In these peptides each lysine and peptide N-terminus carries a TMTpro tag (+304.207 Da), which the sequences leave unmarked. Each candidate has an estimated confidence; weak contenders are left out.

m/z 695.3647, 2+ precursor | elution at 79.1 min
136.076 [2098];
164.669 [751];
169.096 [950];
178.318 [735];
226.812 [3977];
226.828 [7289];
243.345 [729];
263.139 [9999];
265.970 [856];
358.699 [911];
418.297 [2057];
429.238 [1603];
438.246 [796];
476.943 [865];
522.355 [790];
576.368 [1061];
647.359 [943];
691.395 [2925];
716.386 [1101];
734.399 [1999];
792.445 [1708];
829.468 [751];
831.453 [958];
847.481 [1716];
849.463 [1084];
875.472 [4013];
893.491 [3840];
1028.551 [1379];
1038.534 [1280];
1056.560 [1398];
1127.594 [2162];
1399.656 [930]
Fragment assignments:
263.139	y2
418.297	b1
576.368	b3
691.395	b4
792.445	b5
893.491	b6
1056.560	b7
1127.594	b8
875.472	b6-H2O
1038.534	b7-H2O
169.096	internal AP
136.076	Y immonium
Leading candidate: IGTDTTYAPF
Confidence: near certain, 99%
Next best: none found
Modifications: only the fixed ones; Chemical formula: C58[13C]7H97N11[15N]2O20; Monoisotopic mass: 1388.7148 Da; Share of listed intensity explained: 53%; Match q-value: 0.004; Observed mass: 1388.715 Da

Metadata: The digestion used trypsin. Run on Orbitrap Fusion Lumos.